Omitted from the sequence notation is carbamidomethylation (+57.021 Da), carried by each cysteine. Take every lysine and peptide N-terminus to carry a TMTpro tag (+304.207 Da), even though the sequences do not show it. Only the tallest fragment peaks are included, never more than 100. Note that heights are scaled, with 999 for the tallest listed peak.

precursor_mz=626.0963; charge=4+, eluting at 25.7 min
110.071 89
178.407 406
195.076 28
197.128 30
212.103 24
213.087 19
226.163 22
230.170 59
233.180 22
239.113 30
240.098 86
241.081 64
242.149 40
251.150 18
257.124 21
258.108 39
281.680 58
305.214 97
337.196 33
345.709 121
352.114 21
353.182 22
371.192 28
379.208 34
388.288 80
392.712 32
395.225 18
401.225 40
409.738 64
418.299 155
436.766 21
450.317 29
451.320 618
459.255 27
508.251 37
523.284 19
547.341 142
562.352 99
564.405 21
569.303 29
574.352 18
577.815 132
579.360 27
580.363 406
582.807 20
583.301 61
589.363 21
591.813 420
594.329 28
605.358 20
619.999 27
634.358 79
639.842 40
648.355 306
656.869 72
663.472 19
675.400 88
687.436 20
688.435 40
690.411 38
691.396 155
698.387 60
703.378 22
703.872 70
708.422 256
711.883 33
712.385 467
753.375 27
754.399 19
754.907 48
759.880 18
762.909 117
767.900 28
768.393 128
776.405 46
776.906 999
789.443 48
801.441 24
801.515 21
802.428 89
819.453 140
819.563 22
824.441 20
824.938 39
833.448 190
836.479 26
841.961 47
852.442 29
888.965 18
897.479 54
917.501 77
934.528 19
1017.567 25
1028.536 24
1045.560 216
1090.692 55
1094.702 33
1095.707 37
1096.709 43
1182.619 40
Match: LEQNQQHLQELQQEK
Probability: 99%
Modified residues: only the fixed ones | Chemical formula: C95[13C]14H179N27[15N]4O35 | Calculated mass: 2500.3531 Da | Explained intensity: 73% | Backbone bonds with an ion: 14 of 14 | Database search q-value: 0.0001 | Taxon: Homo sapiens | Residues whose order the peaks leave open: none
Fragment annotation:
776.91,b10++
451.32,y1+
712.39,b9++
591.81,b7++
580.36,y2+
648.36,b8++
708.42,y3+
1045.56,b6+
833.45,b11++
418.30,b1+
691.40,y3-NH3+
547.34,b2+
819.45,y4-NH3+
768.39,b10-NH3++
345.71,y3-H2O++
562.35,y2-H2O+
305.21,cleaved tag
110.07,H immonium
675.40,b3+
240.10,internal-EQ-H2O
917.50,b5+
703.87,b9-NH3++
409.74,y4-H2O++
583.30,b7-NH3++
281.68,y2-H2O++
897.48,b12++
789.44,b4+
242.15,internal-LQ
639.84,b8-NH3++
1182.62,b7+
258.11,internal-EQ
824.94,b11-NH3++
690.41,y3-H2O+
508.25,internal-HLQE
379.21,internal-QHL
371.19,internal-LQE
767.90,b10-H2O++
836.48,y4+
1017.57,a6+
1028.54,b6-NH3+
226.16,y1++
703.38,b9-H2O++
353.18,internal-LQE-H2O
257.12,internal-QQ
824.44,b11-H2O++
582.81,b7-H2O++
251.15,internal-HL
888.97,b12-NH3++

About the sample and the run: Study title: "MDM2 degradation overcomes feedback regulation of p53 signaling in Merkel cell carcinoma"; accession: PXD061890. The sample was prepared from Homo sapiens. enzyme=trypsin. Instrument: Orbitrap Fusion Lumos (fragmentation by HCD).